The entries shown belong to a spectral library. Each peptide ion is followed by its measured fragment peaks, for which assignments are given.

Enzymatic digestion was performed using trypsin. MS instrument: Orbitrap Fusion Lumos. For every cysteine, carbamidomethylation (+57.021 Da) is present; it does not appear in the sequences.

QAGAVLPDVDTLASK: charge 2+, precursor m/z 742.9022
129.102 8 y1-H2O+
136.076 4
147.113 5 y1+
154.097 5
155.081 13
171.113 5 int. AV
183.077 6 b2-NH3+
200.103 20 b2+
213.087 18 int. PD
228.134 18 int. GAV
234.145 11 y2+
239.114 7 b3-H2O+
240.098 6 b3-NH3+
257.125 10 b3+
271.177 6
282.156 5
283.141 28
284.160 4
299.172 9 int. AGAV
299.209 5
305.182 12 y3+
310.152 22 b4-H2O+
311.136 47 b4-NH3+
312.155 18 int. PDV
326.172 6 int. LPD
328.162 17 b4+
330.167 5 int. DTL
343.199 17
363.177 8
381.225 5
382.208 21
401.204 5 int. DTLA
409.220 16 b5-H2O+
410.204 19 b5-NH3+
418.266 11 y4+
423.199 5
427.183 30 int. PDVD
429.270 4
510.220 16
519.315 20 y5+
522.304 14 b6-H2O+
528.230 13 int. PDVDT
595.302 6
613.317 15
623.305 13
634.342 12 y6+
641.315 15 int. PDVDTL
684.356 7
694.340 7
712.352 12
726.399 4
733.409 13 y7+
733.898 4 p-H2O++
734.395 10 p-NH3++
825.440 5
848.434 9 y8+
927.478 11 y9-H2O+
945.489 100 y9+
948.479 7 b10-H2O+
1031.517 5
1049.526 7 b11-H2O+
1058.572 30 y10+
1157.643 11 y11+
1285.703 14 y13+
Assignment confidence: 0.99

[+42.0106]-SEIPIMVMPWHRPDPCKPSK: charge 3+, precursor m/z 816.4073
183.149 27 int. IP-CO
185.129 7
199.072 7
203.121 5 int. MV-CO
211.144 29 int. IP
231.116 5 int. MV
234.145 6 y2+
241.082 41 b2-H2O+
258.091 8 int. PC
298.213 6
313.188 5 y3-H2O+
326.172 5
328.185 5
331.199 29 y3+
342.186 34 int. PIM
344.186 7 a3+
372.178 7 b3+
386.187 12 int. PCK
413.257 9
441.255 21 int. PIMV
459.293 5 y4+
472.278 17
489.255 4
517.178 18
577.301 4 int. PWHR
588.279 4
716.378 49 y6+
754.367 5
789.382 43 int. PWHRPD
814.407 29
878.406 25
891.433 4
920.421 23
928.460 5 y8+
943.449 6
1007.455 6
1019.488 13
1056.531 6
1120.540 4
1150.533 23
1166.582 9
1171.559 11
1174.561 23
1221.614 10 y10+
1235.569 7
1263.620 7
1264.558 5
1264.586 11
1270.625 5
1288.662 4
1305.599 12
1360.668 52
1376.654 9
1407.688 6 y11+
1487.728 9 y12-NH3+
1504.753 100 y12+
1535.711 9
1635.794 36 y13+
1734.876 16 y14+
1745.846 18
1865.902 31 y15+
1978.978 12 y16+
2076.043 38 y17+
2195.092 6
Assignment confidence: 0.99